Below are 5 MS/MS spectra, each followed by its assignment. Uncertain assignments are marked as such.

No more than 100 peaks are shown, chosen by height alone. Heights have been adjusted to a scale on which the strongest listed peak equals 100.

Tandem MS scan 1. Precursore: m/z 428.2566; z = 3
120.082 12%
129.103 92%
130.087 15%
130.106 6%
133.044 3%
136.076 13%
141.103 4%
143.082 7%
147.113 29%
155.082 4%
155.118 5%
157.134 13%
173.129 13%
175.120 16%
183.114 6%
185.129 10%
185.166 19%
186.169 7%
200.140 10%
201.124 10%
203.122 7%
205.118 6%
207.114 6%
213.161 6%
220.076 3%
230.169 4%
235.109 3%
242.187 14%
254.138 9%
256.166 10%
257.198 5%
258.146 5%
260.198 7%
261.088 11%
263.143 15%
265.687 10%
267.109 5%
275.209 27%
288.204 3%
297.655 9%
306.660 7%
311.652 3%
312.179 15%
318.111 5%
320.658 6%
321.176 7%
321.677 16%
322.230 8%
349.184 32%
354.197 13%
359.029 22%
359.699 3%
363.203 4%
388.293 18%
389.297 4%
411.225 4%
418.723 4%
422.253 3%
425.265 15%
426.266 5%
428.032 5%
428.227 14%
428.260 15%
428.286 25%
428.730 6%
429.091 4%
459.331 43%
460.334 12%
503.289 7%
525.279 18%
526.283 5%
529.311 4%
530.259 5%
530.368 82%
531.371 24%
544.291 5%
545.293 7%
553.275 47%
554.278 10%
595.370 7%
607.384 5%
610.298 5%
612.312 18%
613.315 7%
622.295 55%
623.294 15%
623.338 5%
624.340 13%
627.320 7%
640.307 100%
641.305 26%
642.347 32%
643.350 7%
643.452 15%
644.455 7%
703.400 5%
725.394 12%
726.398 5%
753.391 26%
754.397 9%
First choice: ERN[-17.0265]GLSLAALKK
Confidence: 70%
Neutral mass: 1281.748 Da
Fragment ions: 640.31 = b6; 129.10 = y1-H2O; 530.37 = y5; 622.30 = b6-H2O; 553.28 = b5; 459.33 = y4; 147.11 = y1; 275.21 = y2; 641.31 = b6 iso1; 753.39 = b7; 531.37 = y5 iso1; 388.29 = y3; 612.31 = a6; 525.28 = a5; 643.45 = y6; 623.29 = b6-H2O iso1; 130.09 = y1-NH3; 242.19 = internal LK; 173.13 = internal LS-CO; 157.13 = internal LA-CO; 725.39 = a7; 460.33 = y4 iso1; 265.69 = y5^2; 201.12 = internal LS; 554.28 = b5 iso1; 256.17 = internal LAA; 185.13 = internal LA; 754.40 = b7 iso1; 322.23 = y6^2; 613.32 = a6 iso1; 644.46 = y6 iso1; 143.08 = internal AA; 183.11 = internal LS-H2O; 320.66 = b6^2; 130.11 = y1-H2O iso1; 257.20 = y2-H2O; 258.15 = internal GLS; 726.40 = a7 iso1; 526.28 = a5 iso1; 230.17 = y4^2; 389.30 = y3 iso1; 422.25 = precursor-H2O^3; 311.65 = b6-H2O^2

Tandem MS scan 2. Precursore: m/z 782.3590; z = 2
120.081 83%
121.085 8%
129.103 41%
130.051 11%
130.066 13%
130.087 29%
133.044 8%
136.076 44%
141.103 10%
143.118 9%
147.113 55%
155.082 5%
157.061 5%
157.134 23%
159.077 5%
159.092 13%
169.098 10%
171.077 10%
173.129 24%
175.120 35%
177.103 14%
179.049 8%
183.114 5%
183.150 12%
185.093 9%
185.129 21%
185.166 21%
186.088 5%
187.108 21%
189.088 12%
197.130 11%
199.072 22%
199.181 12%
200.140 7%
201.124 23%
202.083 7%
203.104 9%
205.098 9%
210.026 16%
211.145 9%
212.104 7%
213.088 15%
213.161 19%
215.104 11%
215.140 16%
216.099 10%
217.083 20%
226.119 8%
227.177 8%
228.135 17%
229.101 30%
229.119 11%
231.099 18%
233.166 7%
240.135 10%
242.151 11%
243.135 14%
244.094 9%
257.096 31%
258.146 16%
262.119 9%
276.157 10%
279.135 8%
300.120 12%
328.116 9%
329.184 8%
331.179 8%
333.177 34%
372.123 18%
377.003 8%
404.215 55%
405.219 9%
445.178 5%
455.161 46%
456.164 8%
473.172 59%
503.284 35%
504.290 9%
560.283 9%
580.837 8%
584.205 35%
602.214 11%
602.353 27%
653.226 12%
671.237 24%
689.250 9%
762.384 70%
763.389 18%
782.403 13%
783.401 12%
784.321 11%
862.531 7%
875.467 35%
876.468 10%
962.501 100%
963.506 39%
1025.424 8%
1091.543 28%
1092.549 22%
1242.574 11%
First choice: C[+39.9949]IDTESLC[+57.0215]VVAGEK
Confidence: 75%
Neutral mass: 1562.703 Da
Fragment ions: 962.50 = y9; 762.38 = y7; 473.17 = b4; 147.11 = y1; 404.22 = y4; 455.16 = b4-H2O; 129.10 = y1-H2O; 963.51 = y9 iso1; 875.47 = y8; 503.28 = y5; 584.21 = b5-H2O; 333.18 = y3; 257.10 = b2; 229.10 = a2; 130.09 = y1-NH3; 1091.54 = y10; 602.35 = y6; 671.24 = b6-H2O; 173.13 = internal SL-CO; 201.12 = internal SL; 1092.55 = y10 iso1; 199.07 = internal DT-H2O; 217.08 = internal DT; 372.12 = b3; 763.39 = y7 iso1; 231.10 = internal TE; 228.14 = internal VAG; 258.15 = y2-H2O; 213.09 = internal TE-H2O; 189.09 = internal DT-CO; 602.21 = b5; 784.32 = b7-H2O; 229.12 = internal ID; 876.47 = y8 iso1; 276.16 = y2; 203.10 = internal TE-CO; 504.29 = y5 iso1; 405.22 = y4 iso1; 689.25 = b6; 456.16 = b4-H2O iso1; 133.04 = immonium C(cam); 445.18 = a4; 183.11 = internal SL-H2O

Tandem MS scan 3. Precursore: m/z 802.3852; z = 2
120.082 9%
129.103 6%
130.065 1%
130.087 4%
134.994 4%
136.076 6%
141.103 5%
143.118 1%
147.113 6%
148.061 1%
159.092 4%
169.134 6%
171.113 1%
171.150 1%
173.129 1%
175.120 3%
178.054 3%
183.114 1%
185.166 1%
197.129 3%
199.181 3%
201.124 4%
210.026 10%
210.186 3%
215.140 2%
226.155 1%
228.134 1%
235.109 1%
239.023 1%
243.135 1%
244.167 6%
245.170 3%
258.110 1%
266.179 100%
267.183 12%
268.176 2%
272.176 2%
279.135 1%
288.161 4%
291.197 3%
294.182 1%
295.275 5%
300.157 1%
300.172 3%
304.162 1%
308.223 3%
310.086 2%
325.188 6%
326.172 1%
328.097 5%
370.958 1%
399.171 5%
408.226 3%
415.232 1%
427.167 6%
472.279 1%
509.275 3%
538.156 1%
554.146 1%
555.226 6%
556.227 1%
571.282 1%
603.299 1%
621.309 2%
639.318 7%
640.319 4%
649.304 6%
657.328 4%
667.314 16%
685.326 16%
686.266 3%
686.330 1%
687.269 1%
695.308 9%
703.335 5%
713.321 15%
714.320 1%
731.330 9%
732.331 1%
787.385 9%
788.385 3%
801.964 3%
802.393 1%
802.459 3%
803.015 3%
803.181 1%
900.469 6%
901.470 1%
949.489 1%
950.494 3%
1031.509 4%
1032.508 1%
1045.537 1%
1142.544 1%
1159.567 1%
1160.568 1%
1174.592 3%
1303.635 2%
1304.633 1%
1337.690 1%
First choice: C[+57.0215]SPVQMLFMTNFK as its M+1 isotope
Confidence: 99%
Mods: carbamidomethylation on C1
Chemical formula: C71H111N17O19S3
Protein match: Isoform 3 of Ligand-dependent corepressor (LCOR, Q96JN0-3)
Neutral mass: 1602.756 Da (M+1 peak)
Fragment ions: 120.08 = immonium F; 787.39 = y6; 147.11 = y1; 900.47 = y7; 555.23 = b5-NH3; 129.10 = y1-H2O; 1031.51 = y8; 130.09 = y1-NH3; 686.27 = b6-NH3; 509.28 = y4; 788.39 = y6 iso1; 408.23 = y3; 621.31 = y10-NH3^2; 901.47 = y7 iso1; 1142.54 = y9-NH3; 1159.57 = y9; 294.18 = y2; 1032.51 = y8 iso1; 556.23 = b5-NH3 iso1; 1337.69 = y11-H2O; 687.27 = b6-NH3 iso1; 1160.57 = y9 iso1; 571.28 = y9-H2O^2

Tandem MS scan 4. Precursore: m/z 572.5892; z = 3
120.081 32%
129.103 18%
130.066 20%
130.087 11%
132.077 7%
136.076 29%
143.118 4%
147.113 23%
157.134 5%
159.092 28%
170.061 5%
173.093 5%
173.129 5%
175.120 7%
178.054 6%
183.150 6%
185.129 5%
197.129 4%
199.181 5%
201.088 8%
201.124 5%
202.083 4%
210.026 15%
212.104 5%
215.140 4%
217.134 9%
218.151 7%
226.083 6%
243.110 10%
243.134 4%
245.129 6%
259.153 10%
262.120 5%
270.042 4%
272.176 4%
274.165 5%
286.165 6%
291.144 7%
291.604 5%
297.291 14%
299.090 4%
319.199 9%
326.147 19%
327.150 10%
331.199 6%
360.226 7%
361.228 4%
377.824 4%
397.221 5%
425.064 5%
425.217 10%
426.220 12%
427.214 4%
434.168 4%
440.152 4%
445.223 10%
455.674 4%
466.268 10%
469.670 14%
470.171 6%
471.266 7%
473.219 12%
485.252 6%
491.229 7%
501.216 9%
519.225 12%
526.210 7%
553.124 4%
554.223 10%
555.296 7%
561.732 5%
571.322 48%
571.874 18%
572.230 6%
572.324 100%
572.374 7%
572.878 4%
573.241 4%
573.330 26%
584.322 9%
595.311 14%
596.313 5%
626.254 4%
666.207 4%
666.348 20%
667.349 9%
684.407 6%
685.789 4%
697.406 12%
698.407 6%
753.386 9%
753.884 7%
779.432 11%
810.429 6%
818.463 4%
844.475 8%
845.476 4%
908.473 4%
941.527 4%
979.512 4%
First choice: NQEQLAAELAEFTAK with an iron(III) ion in place of three protons (+52.911 Da); the site is not settled
Confidence: 90%
Protein match: Radixin (RDX, P35241)
Neutral mass: 1714.746 Da
Fragment ions: 120.08 = immonium F; 147.11 = y1; 666.35 = y6; 129.10 = y1-H2O; 595.31 = y5; 779.43 = y7; 130.09 = y1-NH3; 243.11 = b2; 466.27 = y4; 319.20 = y3; 667.35 = y6 iso1; 218.15 = y2; 226.08 = b2-NH3; 201.12 = y2-NH3; 425.06 = b3; 596.31 = y5 iso1; 553.12 = b4; 666.21 = b5; 979.51 = y9; 908.47 = y8

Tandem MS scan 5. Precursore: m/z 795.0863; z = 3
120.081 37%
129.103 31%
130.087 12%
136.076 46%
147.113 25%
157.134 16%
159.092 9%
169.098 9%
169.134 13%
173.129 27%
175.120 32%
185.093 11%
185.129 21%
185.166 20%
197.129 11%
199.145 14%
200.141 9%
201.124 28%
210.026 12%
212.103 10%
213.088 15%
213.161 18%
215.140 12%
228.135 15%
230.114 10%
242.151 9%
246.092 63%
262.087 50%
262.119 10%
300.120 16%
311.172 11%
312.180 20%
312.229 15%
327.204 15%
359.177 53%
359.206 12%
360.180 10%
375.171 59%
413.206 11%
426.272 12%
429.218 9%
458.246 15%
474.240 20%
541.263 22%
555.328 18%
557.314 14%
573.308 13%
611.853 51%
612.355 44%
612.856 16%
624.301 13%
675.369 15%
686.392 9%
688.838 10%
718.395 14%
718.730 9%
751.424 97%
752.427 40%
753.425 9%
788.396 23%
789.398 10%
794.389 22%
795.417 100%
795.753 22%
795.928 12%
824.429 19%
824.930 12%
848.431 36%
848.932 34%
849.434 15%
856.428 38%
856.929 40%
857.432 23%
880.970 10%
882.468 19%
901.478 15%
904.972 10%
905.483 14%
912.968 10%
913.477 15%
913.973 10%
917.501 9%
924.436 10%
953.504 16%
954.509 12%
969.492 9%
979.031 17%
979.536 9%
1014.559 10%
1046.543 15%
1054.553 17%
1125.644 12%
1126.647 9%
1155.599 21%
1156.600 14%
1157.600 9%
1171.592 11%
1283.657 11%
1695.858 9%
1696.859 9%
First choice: M[+15.9949]NLVVIPDSLQTTAMPQTLHR as its M+2 isotope
Confidence: 99%
Mods: oxidation on M1
Chemical formula: C102H173N29O32S2
Protein match: Immunoglobulin superfamily member 3 (IGSF3, O75054)
Neutral mass: 2382.237 Da (M+2 peak)
Fragment ions: 751.42 = y6; 375.17 = b3; 262.09 = b2; 752.43 = y6 iso1; 848.43 = y15^2; 848.93 = y15^2 iso1; 175.12 = y1; 541.26 = internal PDSLQ; 1155.60 = y10; 474.24 = b4; 312.18 = y2; 882.47 = y7; 1054.55 = y9; 300.12 = internal PDS; 953.50 = y8; 312.23 = internal LVV; 849.43 = y15^2 iso2; 327.20 = internal NLV; 1156.60 = y10 iso1; 573.31 = b5; 426.27 = internal NLVV; 954.51 = y8 iso1; 1283.66 = y11; 311.17 = b3-CH4SO; 413.21 = internal IPDS; 904.97 = y16^2; 753.43 = y6 iso2; 1696.86 = y15 iso1; 1157.60 = y10 iso2; 686.39 = b6; 1695.86 = y15

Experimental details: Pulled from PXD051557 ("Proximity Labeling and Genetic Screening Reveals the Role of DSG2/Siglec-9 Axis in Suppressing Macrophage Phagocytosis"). The sample analysed here came from Homo sapiens. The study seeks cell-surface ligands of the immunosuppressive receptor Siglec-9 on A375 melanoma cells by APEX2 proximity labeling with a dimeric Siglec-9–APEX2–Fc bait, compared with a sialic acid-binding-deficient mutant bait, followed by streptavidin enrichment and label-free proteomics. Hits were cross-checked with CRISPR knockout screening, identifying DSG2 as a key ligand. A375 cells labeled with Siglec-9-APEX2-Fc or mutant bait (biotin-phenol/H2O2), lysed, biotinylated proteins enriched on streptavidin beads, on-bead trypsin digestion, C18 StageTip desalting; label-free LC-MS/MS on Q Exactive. The sample: strain: A375 melanoma cell line; material: cells; extract: streptavidin enrichment of biotinylated proteins. Protein digestion was performed with trypsin. The instrument was Q Exactive, and the fragmentation method was HCD.